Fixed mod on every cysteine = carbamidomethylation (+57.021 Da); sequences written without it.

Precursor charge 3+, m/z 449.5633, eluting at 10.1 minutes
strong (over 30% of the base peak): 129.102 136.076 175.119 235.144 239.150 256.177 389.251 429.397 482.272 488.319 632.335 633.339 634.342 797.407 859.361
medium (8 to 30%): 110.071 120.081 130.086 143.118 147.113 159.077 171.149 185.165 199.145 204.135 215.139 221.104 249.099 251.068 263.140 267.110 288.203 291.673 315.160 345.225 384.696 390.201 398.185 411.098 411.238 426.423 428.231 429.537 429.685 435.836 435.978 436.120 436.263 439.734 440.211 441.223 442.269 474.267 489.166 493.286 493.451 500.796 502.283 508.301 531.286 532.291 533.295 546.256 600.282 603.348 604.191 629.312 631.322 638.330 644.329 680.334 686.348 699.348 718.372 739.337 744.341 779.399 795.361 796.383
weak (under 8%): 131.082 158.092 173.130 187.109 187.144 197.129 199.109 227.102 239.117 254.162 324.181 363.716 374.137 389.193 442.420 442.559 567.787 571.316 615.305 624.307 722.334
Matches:
1) VRPEM[Oxidation]DDVTLR: 99%
Monoisotopic mass: 1345.6660 Da; Matched intensity: 34%; Backbone bonds with an ion: 9 of 10; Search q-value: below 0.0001; Residues the ladder does not order: P3-E4
Fragment assignments: {"b2-NH3^2+": 120.081, "y1-NH3": 158.092, "y1": 175.119, "b2-NH3": 239.150, "b2": 256.177, "y2": 288.203, "b5^2+": 315.160, "int PEM[Oxidation]": 374.137, "y3": 389.251, "parent-CH4SO^3+": 428.231, "b4": 482.272, "y4": 488.319, "int PEM[Oxidation]D": 489.166, "y9^2+": 546.256, "y5": 603.348, "int PEM[Oxidation]DD": 604.191, "y10-H2O^2+": 615.305, "y10^2+": 624.307, "b5": 629.312, "b6-CH4SO": 680.334, "y6": 718.372, "b6": 744.341, "b7-CH4SO": 795.361, "b7": 859.361}

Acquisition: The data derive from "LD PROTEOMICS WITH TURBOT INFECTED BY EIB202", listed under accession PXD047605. organism=Scophthalmus maximus. Conditions of this sample: material: liver lipid droplets; time: 48 hours post-injection; treatment: PBS injection (control). The digesting enzyme was trypsin. Instrument: Q Exactive HF, HCD.